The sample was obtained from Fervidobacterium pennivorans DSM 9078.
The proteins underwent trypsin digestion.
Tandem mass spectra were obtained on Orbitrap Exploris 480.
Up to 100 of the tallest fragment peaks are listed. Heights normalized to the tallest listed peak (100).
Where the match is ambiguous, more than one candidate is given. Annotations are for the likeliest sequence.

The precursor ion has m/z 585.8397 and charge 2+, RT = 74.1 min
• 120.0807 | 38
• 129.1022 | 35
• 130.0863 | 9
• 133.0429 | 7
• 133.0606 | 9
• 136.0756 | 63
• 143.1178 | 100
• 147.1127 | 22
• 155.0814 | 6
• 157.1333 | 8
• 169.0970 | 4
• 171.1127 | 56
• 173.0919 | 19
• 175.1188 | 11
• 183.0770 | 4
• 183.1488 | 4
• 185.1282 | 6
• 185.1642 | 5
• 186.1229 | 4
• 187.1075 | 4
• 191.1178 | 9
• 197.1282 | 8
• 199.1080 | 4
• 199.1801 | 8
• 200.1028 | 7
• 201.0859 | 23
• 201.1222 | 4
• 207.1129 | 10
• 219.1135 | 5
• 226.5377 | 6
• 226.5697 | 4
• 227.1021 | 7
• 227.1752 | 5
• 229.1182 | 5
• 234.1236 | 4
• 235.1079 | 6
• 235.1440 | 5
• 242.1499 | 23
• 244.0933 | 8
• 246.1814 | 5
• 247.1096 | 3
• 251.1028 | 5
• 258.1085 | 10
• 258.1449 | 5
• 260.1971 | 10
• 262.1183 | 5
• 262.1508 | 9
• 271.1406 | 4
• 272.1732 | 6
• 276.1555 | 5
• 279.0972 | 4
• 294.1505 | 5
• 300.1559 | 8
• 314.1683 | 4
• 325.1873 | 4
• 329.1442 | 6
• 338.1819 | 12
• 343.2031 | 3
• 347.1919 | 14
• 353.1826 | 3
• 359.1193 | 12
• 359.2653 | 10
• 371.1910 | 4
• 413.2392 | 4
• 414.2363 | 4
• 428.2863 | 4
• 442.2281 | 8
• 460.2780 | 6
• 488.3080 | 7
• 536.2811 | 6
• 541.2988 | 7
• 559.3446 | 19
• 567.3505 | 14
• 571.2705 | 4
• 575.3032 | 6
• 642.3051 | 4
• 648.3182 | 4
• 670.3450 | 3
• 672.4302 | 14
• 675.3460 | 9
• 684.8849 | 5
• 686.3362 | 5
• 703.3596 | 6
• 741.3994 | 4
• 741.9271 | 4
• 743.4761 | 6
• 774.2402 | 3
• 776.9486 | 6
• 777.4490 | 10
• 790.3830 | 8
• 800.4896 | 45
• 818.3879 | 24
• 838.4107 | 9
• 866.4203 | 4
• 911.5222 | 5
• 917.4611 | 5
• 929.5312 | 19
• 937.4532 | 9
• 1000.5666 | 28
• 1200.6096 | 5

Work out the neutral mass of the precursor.
It is 1169.665 Da, since (m/z − 1.00728) × 2 gives that value.

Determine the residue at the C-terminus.
Lysine, i.e. K.

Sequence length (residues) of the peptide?
It has 12 residues.

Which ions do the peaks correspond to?
129.1022  y1-18
130.0863  y1-17
143.1178  a2
147.1127  y1
171.1127  b2
242.1499  b3
258.1085  internal-AEG
260.1971  y2
300.1559  internal-AEV
314.1683  internal-IAE
329.1442  internal-AEGA
353.1826  b4-18
359.2653  y3
371.1910  b4
413.2392  internal-IAEV
488.3080  y4
559.3446  y5
672.4302  y6
800.4896  y8
911.5222  y9-18
929.5312  y9
1000.5666  y10

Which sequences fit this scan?
1. GIAEGAIAEVLK 99%

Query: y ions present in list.
y1, y2, y3, y4, y5, y6, y8, y9 and y10.